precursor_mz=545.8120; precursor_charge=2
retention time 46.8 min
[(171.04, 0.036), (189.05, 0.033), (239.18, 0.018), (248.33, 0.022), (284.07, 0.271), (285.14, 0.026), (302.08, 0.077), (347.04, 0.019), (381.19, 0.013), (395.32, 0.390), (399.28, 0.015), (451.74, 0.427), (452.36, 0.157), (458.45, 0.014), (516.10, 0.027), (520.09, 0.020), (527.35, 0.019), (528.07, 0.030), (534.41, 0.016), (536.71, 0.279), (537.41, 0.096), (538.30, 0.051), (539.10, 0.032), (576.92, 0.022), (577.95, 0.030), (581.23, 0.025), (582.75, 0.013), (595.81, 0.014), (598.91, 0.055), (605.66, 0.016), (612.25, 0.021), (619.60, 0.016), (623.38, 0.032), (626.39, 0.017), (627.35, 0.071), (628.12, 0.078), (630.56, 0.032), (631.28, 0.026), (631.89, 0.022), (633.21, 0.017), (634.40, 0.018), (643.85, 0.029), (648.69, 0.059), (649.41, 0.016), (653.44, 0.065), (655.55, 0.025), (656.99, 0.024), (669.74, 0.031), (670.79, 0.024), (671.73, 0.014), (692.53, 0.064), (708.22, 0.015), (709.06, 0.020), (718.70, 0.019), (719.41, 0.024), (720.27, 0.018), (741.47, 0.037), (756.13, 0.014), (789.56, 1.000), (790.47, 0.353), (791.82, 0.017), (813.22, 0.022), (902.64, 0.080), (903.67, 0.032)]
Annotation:
m/z 789.56: y7
m/z 451.74: y8²⁺
m/z 395.32: y7²⁺
m/z 790.47: y7 isotope
m/z 536.71: p-H2O²⁺
m/z 284.07: b3-H2O
m/z 902.64: y8
m/z 692.53: y6
m/z 189.05: b2
m/z 903.67: y8 isotope
m/z 248.33: y2
First choice: STLPFPTVTK
Confidence in the match: 95%
Other candidates: none
Modified residues: none
Theoretical neutral mass: 1089.6070 Da
Precursor mass error: +2.2 ppm
Observed mass: 1089.609 Da
Residues whose order the peaks leave open: S1-T2, F5-V8, T9-K10

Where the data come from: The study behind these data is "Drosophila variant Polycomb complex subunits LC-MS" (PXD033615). Sample from Drosophila melanogaster. Sample conditions: material: embryo nuclear extract; time: 12 to 24 h embryos; treatment: bait Jarid2; genotype: BioTAP-tagged transgenic line; method: BioTAP-XL affinity purification. For digestion, trypsin was used. MS/MS fragmentation: CID. Fragment tolerance: 0.5 m/z.